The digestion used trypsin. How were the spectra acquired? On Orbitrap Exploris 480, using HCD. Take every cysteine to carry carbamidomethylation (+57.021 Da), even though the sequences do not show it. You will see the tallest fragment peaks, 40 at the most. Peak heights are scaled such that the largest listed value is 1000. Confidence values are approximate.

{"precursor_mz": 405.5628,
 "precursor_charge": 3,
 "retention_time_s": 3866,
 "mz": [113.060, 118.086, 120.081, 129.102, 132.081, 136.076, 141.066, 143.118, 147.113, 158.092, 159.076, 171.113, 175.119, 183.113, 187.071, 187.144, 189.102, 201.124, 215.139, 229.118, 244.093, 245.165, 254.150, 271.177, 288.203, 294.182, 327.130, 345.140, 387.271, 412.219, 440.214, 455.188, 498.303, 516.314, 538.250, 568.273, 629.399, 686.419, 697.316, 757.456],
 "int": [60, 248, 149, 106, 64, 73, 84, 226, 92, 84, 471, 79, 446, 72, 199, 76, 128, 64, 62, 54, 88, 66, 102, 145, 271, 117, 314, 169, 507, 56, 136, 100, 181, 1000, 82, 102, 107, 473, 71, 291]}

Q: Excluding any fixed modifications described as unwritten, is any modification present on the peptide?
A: None to report.

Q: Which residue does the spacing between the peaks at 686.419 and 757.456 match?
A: That is a gap of 71.037, so it matches alanine (A) (residue mass 71.037).

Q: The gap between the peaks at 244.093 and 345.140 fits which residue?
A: The distance between the peaks is 101.047, which fits the residue mass of threonine (T), 101.048.

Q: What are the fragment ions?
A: 175.119 (y1); 288.203 (y2); 387.271 (y3); 516.314 (y4); 629.399 (y5); 686.419 (y6); 757.456 (y7); 187.071 (b2); 244.093 (b3); 345.140 (b4); 158.092 (y1-NH3); 271.177 (y2-NH3); 498.303 (y4-H2O); 327.130 (b4-H2O); 440.214 (b5-H2O); 568.273 (b7-H2O); 159.076 (a2); 143.118 (int(GL-CO)); 171.113 (int(GL)); 187.144 (int(TI-CO)); 201.124 (int(EV-CO)); 215.139 (int(TI)); 229.118 (int(EV))

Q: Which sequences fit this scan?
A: DAGTIAGLEVLR
P(correct): 0.99
Runners-up: none close

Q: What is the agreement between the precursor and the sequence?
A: m/z calculated: 405.5628. Resulting error: -0.1 ppm.

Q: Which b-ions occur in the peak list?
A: b2, b3 and b4.